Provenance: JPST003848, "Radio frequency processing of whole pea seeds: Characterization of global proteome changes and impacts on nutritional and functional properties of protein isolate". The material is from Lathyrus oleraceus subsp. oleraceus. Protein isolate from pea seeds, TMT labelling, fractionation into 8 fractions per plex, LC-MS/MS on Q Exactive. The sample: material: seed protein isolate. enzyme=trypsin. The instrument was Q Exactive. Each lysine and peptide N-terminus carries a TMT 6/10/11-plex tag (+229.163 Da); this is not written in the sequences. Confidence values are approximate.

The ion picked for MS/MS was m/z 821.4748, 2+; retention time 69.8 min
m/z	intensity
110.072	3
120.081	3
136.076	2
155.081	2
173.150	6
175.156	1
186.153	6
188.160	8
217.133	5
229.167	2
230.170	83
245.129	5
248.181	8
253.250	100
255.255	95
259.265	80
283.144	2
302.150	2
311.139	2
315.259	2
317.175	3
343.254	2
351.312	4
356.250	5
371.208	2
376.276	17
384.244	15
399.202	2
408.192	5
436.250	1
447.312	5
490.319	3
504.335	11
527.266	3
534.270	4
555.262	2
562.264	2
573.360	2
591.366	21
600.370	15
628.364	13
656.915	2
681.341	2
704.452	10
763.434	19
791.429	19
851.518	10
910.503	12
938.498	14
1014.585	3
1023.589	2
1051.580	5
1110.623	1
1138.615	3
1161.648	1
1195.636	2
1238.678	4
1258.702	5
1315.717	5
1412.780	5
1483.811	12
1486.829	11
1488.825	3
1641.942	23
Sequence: PGPFYFISGAK [0.99]
Molecular formula: C75[13C]8H122N14[15N]2O18; Intensity explained: 46%; Bonds covered: 10 of 10; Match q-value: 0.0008; Neutral mass: 1640.935 Da; Order not fixed by the main ion series: none
Peak assignments:
120.081 imm(F)
136.076 imm(Y)
230.170 tag ion
302.150 internal-GPF
356.250 a2
376.276 y1
384.244 b2
408.192 internal-PFY
447.312 y2
504.335 y3
555.262 internal-PFYF
573.360 y4-H2O
591.366 y4
600.370 a4
628.364 b4
704.452 y5
763.434 a5
791.429 b5
851.518 y6
910.503 a6
938.498 b6
1014.585 y7
1023.589 a7
1051.580 b7
1110.623 a8
1138.615 b8
1161.648 y8
1195.636 b9
1258.702 y9
1315.717 y10
1641.942 precursor